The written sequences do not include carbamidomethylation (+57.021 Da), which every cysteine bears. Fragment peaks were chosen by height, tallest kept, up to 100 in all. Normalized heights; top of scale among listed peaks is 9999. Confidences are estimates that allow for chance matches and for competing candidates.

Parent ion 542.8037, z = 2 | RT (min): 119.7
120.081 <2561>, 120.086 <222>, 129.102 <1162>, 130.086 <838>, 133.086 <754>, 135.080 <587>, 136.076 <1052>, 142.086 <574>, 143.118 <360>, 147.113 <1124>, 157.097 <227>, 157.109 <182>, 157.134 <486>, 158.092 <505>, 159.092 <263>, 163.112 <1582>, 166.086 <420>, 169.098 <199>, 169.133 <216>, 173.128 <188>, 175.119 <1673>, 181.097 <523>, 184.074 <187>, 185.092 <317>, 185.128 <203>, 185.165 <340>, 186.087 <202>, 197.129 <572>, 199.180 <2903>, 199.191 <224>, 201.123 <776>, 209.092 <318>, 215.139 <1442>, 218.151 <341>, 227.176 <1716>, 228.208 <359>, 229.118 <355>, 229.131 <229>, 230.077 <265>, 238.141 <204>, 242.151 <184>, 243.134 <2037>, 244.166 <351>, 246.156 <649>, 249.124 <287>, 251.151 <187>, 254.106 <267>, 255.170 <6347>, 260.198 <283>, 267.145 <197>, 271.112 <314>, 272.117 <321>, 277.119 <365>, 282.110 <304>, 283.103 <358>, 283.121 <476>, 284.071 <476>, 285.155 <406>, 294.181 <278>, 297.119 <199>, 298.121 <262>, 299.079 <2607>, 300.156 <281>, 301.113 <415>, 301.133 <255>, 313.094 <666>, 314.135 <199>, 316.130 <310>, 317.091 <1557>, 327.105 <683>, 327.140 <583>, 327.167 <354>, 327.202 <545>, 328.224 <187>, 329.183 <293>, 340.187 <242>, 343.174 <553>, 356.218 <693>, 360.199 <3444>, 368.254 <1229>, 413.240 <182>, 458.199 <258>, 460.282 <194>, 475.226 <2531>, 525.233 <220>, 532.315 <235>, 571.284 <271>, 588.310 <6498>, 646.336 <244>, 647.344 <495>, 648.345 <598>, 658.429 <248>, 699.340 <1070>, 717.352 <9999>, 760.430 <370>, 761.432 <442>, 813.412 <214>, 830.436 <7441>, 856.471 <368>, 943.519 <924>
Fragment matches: y6 (717.35), y7 (830.44), y5 (588.31), b2 (255.17), y3 (360.20), y4 (475.23), internal LE (243.13), a2 (227.18), y1 (175.12), internal LE-28 (215.14), b3 (368.25), y6-18 (699.34), y8 (943.52), internal ID-28 (201.12), internal ILE (356.22), y2 (246.16), b1 (142.09), y3-17 (343.17), y1-17 (158.09), internal DNA (301.11), internal ID (229.12), y5-17 (571.28), internal DN (230.08), y4-17 (458.20), y2-17 (229.13), y7-17 (813.41), internal NA (186.09), y1-18 (157.11)
Best match: [Acetyl]-VILEIDNAR, strong, 85%
PTMs: acetylation on the N-terminus
Elemental formula: C47H81N13O16
Precursor mass error: +0.4 ppm
Share of listed intensity explained: 59%
Backbone bonds with an ion: 8 of 8
Precursor neutral mass: 1083.593 Da
Stretches of unproven order: none

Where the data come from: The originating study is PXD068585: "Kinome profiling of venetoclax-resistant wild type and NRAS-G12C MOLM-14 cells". Material from Homo sapiens was analysed. Sample conditions: strain: MOLM-14; material: cells; genotype: NRAS G12C; extract: multiplexed kinase inhibitor bead enrichment. Protease for the digest: trypsin. Fragment spectra were generated by HCD and measured on Q Exactive HF.